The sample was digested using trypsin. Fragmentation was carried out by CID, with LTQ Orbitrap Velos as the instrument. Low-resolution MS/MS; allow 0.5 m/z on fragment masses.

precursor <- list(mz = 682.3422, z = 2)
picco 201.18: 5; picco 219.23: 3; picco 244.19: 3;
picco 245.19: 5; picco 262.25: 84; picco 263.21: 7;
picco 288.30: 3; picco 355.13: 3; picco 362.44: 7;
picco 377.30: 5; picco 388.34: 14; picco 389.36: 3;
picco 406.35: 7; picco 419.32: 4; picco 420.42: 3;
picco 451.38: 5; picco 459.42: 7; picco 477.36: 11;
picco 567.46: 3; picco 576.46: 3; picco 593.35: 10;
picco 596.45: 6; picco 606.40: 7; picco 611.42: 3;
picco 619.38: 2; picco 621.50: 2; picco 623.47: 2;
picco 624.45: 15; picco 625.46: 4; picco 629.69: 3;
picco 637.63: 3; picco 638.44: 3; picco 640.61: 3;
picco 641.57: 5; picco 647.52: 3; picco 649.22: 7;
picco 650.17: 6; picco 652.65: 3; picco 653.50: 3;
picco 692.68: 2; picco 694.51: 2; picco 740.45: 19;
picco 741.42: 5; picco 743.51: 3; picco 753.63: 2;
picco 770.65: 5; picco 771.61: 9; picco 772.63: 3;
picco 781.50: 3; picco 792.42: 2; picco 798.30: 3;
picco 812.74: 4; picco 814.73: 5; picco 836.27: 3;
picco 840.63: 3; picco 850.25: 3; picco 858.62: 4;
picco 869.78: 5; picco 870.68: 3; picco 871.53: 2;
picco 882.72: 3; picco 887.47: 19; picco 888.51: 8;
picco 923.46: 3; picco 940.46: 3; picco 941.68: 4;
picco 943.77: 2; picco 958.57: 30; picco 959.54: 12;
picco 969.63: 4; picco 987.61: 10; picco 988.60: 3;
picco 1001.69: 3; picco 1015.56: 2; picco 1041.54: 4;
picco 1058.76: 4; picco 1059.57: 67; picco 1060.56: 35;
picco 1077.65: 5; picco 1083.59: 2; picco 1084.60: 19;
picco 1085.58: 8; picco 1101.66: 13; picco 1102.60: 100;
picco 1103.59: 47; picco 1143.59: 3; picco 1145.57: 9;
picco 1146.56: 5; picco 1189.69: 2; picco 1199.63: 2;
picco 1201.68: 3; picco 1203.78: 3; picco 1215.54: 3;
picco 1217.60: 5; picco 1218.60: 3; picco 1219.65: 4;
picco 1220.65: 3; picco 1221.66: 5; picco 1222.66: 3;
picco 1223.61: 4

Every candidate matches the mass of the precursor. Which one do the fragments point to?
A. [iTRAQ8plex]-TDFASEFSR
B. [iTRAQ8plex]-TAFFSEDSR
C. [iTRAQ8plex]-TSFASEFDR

B, namely [iTRAQ8plex]-TAFFSEDSR.

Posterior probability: 0.99
Identified fragments: {"y2-H2O+": 244.19, "y2+": 262.25, "y3+": 377.30, "b1+": 406.35, "b2-H2O+": 459.42, "b2+": 477.36, "y5+": 593.35, "a3+": 596.45, "b3-H2O+": 606.40, "b3+": 624.45, "b3+ iso1": 625.46, "y6+": 740.45, "y6+ iso1": 741.42, "b4+": 771.61, "b4+ iso1": 772.63, "b5-H2O+": 840.63, "b5+": 858.62, "y7+": 887.47, "y7+ iso1": 888.51, "y8-H2O+": 940.46, "y8+": 958.57, "y8+ iso1": 959.54, "b6-H2O+": 969.63, "b6+": 987.61, "b6+ iso1": 988.60, "b7-H2O+": 1084.60, "b7-H2O+ iso1": 1085.58, "b7+": 1102.60, "b7+ iso1": 1103.59, "b8+": 1189.69}